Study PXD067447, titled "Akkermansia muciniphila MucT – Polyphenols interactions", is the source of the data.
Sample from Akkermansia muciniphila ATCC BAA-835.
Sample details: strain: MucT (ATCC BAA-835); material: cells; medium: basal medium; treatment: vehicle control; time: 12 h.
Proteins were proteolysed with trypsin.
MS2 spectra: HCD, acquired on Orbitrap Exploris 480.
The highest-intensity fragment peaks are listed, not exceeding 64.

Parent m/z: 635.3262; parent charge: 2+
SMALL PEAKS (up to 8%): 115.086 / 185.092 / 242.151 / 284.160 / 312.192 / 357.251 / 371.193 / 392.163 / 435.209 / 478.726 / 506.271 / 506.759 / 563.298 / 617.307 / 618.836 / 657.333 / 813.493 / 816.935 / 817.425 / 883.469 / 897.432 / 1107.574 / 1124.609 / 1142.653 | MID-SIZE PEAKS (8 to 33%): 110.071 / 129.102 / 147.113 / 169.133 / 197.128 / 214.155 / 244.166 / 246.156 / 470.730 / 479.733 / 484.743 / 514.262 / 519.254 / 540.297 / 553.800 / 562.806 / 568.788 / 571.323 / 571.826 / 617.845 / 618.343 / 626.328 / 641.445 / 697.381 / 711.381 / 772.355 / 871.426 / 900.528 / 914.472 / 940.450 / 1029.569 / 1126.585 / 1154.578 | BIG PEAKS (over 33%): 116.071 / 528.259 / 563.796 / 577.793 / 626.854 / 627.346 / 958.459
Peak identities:
y1 +P: 116.071
y3 +PV: 312.192
b5: 657.333
b6 +D: 772.355
b7 +V: 871.426
b8 +S: 958.459
b8++: 479.733
b9++ +P: 528.259
b10 +V: 1154.578
b10++: 577.793
y2-H2O: 197.128
b8-H2O: 940.450
b8-H2O++: 470.730
b9-H2O++: 519.254
b10-H2O++: 568.788
a10: 1126.585
int VSP: 284.160
Leading candidate: REKQDDVSPVP
Probability correct: 99%
Elemental formula: C53H88N16O20
Calculated monoisotopic mass: 1268.6361 Da
Bonds covered: 6 of 10
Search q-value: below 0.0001
Protein match: beta-N-acetylhexosaminidase (Amuc_1924, B2UNM1)
Protein positions: 654-664
Species: Akkermansia muciniphila